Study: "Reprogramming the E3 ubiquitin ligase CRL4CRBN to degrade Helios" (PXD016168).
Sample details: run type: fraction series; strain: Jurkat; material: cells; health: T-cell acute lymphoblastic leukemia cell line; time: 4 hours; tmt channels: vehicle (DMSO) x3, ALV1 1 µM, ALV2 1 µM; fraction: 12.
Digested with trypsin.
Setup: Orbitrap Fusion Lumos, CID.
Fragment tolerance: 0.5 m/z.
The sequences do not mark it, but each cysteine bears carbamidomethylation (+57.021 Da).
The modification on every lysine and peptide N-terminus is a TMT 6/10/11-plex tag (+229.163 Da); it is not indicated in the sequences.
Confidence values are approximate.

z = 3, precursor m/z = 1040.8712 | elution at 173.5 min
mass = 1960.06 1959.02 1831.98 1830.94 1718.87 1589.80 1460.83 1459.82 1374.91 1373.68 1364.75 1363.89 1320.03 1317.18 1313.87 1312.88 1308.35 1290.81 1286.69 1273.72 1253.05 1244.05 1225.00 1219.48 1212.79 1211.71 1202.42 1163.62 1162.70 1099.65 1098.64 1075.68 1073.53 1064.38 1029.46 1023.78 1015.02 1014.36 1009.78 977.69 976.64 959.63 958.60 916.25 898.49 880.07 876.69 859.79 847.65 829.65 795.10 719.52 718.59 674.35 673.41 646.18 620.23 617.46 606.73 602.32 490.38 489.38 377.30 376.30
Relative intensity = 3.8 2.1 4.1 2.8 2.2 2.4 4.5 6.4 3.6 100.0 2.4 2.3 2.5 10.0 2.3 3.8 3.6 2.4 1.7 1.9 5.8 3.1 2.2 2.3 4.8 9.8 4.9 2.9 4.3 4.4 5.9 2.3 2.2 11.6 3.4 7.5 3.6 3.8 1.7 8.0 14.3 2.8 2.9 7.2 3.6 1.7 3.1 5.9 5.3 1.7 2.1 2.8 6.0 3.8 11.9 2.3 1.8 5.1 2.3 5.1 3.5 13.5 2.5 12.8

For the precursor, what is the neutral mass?
A neutral mass of 3119.592 Da follows from (m/z − 1.00728) × 3.

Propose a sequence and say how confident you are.
GEGEAPQSLLTM[Oxidation]EEIQSVEETQIK - high

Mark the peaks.
y1 376.30 | y1 13C 377.30 | y2 489.38 | y2 13C 490.38 | b4 602.32 | y3 617.46 | b5 673.41 | b5 13C 674.35 | y4 718.59 | y4 13C 719.52 | b13²⁺ 795.10 | y5 847.65 | b7 898.49 | b15²⁺ 916.25 | y6-H2O 958.60 | y6 976.64 | y6 13C 977.69 | b17²⁺ 1023.78 | b18-H2O²⁺ 1064.38 | y7 1075.68 | b9 1098.64 | b9 13C 1099.65 | y8 1162.70 | y8 13C 1163.62 | b10 1211.71 | b10 13C 1212.79 | y19²⁺ 1225.00 | y9 1290.81 | b11 1312.88 | b11 13C 1313.87 | b12 1459.82 | b12 13C 1460.83 | b15 1830.94 | b16 1959.02

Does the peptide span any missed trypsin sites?
None present.